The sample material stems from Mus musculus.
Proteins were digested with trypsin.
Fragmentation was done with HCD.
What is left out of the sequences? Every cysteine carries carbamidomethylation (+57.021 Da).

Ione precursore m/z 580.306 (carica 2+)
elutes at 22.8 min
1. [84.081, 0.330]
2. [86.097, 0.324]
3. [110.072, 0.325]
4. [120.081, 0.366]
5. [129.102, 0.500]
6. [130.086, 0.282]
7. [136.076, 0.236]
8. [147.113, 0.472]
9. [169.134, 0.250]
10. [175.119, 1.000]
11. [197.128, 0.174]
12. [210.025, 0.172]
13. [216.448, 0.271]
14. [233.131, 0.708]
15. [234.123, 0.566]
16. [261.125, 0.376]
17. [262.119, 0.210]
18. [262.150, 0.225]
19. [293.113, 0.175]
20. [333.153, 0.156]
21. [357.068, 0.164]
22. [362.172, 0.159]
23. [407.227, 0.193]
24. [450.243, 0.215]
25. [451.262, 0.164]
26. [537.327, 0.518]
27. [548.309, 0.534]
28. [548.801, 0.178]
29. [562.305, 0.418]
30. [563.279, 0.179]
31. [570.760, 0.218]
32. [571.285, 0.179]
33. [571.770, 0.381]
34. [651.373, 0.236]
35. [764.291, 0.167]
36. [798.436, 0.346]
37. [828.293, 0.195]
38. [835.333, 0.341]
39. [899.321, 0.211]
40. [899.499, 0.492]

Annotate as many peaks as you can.
- 175.12: y1 +R
- 537.33: y4 +PHK
- 651.37: y5 +N
- 798.44: y6 +F
- 899.50: y7 +T
- 450.24: y7(2+)
- 261.13: b2 +M(ox)L
- 362.17: b3 +T
- 197.13: b2-64
- 233.13: a2
- 548.31: parent-64(2+)
- 234.12: internal-FN-28
- 262.12: internal-FN
- 84.08: imm. K-17
- 86.10: imm. L/I
- 110.07: imm. H
- 120.08: imm. F

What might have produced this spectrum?
M(ox)LTFNPHKR, probability 99%